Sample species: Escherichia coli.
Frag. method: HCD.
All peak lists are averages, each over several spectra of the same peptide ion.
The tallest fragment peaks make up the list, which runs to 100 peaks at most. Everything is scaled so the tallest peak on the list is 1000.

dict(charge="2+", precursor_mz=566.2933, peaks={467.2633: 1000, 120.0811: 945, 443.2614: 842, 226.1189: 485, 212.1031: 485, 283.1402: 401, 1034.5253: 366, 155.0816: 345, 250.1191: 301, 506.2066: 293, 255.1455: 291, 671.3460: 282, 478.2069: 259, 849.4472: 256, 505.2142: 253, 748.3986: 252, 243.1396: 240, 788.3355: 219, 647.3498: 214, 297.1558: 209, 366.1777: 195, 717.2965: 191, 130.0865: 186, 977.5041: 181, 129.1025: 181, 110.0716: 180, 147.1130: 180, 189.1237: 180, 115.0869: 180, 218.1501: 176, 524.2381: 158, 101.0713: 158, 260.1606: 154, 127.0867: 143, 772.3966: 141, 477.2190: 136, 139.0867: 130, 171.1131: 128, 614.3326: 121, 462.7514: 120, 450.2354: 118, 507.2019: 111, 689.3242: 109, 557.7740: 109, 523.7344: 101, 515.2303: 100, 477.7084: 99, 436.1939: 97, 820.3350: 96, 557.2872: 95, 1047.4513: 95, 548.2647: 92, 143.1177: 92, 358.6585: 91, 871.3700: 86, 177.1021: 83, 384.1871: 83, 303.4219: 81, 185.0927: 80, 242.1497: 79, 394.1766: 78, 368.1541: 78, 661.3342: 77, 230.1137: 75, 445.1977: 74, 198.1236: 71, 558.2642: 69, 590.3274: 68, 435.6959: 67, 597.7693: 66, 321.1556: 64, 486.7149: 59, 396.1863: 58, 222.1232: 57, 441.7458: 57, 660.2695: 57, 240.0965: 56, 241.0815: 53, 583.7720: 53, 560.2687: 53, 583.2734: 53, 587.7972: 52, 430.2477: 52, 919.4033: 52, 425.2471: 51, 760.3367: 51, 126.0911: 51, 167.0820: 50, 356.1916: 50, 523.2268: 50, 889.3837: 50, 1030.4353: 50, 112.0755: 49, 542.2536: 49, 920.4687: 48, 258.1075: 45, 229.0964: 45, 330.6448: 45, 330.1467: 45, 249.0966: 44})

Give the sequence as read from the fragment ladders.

Precursor at m/z 566.2933 and 2+, hence neutral mass 1130.572 Da.

y ladder from the C-terminus, baseline water + proton = 19.018:
y1 147.1130: +128.0952 = K
y2 218.1501: +71.0371 = A
y4 443.2614: +225.1113 = perhaps P + Q (order unknown)
y5 590.3274: +147.0660 = F
y6 647.3498: +57.0224 = G
y7 748.3986: +101.0488 = T
y8 849.4472: +101.0486 = T
y 977.5041: +128.0569 = perhaps Q, or A + G (order unknown)
y 1034.5253: +57.0212 = G
Gap between the last y ion and the whole peptide (MH+): 97.05 = P

Here is the b series, read from the N-terminus and starting from a proton (1.007):
b2 155.0816: +154.0743 = perhaps G + P (order unknown)
b3 212.1031: +57.0215 = G
b4 283.1402: +71.0371 = A
b5 384.1871: +101.0469 = T
b7 542.2536: +158.0665 = perhaps A + S, or G + T (order unknown)
b8 689.3242: +147.0706 = F

Partial sequence: PGGATTGF[gap 225.1113]AK.

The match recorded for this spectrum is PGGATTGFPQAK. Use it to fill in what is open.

225.1113 = PQ (calculated 225.111)
Calculated mass 1130.572 Da; observed 1130.572 Da.

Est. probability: 0.99
Assigned peaks:
  101.0713 imm. Q
  120.0811 imm. F
  127.0867 a2
  129.1025 y1-18
  130.0865 y1-17
  147.1130 y1
  155.0816 b2
  212.1031 b3
  218.1501 y2
  230.1137 GAT internal
  255.1455 a4
  283.1402 b4
  297.1558 PQA internal
  356.1916 a5
  366.1777 b5-18
  384.1871 b5
  425.2471 y4-18
  443.2614 y4
  542.2536 b7
  557.2872 precursor-18^2
  557.7740 precursor-17^2
  590.3274 y5
  647.3498 y6
  661.3342 a8
  689.3242 b8
  748.3986 y7
  849.4472 y8
  977.5041 y10
  1034.5253 y11